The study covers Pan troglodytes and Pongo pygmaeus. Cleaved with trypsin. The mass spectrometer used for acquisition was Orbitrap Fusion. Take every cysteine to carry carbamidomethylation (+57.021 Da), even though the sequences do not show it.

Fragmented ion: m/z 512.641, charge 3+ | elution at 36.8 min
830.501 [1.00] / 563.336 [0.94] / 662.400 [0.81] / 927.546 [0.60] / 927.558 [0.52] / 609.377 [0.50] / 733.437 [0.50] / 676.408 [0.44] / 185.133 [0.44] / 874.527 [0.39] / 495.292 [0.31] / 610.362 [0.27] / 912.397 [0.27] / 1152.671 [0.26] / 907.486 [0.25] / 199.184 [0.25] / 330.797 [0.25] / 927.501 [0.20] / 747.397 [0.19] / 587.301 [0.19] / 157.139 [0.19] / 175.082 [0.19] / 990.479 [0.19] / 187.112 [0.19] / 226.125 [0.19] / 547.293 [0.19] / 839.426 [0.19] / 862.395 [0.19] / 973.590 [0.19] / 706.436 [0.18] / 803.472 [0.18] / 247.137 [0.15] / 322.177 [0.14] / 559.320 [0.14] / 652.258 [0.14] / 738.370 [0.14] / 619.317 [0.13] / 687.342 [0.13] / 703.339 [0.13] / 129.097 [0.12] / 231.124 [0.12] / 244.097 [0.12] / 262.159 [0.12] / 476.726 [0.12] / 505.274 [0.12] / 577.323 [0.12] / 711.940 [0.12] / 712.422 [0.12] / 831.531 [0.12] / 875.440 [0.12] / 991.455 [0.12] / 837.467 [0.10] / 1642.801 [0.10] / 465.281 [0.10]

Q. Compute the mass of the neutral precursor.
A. 1534.901 Da = 3 × (m/z − 1.00728).

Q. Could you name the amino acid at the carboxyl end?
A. It is arginine (R).

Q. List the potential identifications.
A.
1. LAAKPQPPAVFLQR: 99%

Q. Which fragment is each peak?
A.
y4+ 563.336
y5+ 662.400
y6+ 733.437
y7+ 830.501
y8+ 927.546
y10+ 1152.671
y12++ 676.408
b2+ 185.133
b6+ 609.377
b7+ 706.436
b8+ 803.472
b9+ 874.527
b10+ 973.590

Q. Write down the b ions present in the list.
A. b2, b6, b7, b8, b9 and b10.

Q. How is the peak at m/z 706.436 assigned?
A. m/z 706.436 corresponds to b7+, i.e. the first 7 residues (LAAKPQP), charge 1+.

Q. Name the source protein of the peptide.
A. C3orf84 isoform 2 (CK820_G0005114, A0A2J8P9G1, Pan troglodytes), residues 32 to 45; number of other genes with the same peptide: 1.

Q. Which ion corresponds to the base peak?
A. Ion y7+ is the peak at m/z 830.501: the last 7 residues (PAVFLQR), charge 1+.